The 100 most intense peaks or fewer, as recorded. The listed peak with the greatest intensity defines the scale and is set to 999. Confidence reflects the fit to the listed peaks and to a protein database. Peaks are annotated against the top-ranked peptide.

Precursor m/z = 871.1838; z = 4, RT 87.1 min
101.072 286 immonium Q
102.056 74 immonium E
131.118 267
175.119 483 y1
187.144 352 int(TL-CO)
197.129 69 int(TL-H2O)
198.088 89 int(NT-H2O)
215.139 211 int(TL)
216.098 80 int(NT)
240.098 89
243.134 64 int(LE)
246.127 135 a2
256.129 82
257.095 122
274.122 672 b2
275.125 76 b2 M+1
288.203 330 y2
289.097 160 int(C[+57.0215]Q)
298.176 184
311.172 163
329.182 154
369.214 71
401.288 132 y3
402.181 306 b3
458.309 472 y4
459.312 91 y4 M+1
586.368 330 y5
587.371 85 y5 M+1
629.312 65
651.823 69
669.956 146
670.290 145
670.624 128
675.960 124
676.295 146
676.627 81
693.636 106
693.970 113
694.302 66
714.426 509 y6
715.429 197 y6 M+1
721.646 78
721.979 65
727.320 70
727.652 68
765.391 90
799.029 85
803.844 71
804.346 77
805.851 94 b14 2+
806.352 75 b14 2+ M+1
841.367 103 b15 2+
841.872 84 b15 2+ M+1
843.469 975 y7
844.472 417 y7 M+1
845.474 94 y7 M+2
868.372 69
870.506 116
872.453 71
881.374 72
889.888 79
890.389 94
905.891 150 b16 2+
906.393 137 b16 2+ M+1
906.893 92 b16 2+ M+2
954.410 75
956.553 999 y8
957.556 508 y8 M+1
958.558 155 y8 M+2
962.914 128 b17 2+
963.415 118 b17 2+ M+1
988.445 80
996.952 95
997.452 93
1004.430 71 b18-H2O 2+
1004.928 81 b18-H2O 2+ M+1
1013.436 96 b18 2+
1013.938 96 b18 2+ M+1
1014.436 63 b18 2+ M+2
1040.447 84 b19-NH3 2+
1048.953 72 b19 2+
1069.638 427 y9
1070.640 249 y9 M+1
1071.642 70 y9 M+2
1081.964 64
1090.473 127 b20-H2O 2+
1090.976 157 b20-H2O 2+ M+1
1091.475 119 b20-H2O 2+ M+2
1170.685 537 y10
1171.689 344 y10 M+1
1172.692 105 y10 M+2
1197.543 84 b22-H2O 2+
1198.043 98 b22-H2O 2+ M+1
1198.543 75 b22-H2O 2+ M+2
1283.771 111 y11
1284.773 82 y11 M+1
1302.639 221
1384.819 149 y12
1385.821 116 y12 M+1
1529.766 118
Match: LC[+57.0215]QPEGIHIC[+57.0215]DGTEAENTATLTLLEQQGLIR at M+1, high, 90%
Modified residues: carbamidomethylation on C2 and carbamidomethylation on C10
Taxon: Homo sapiens
Residues whose order the peaks leave open: L1-C2, P4-E14

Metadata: Sample origin: Homo sapiens. Conditions of this sample: material: kidney tissue; method: LC-MS/MS, Q Exactive HF. The proteins had been digested by trypsin. Method used for fragmentation: HCD.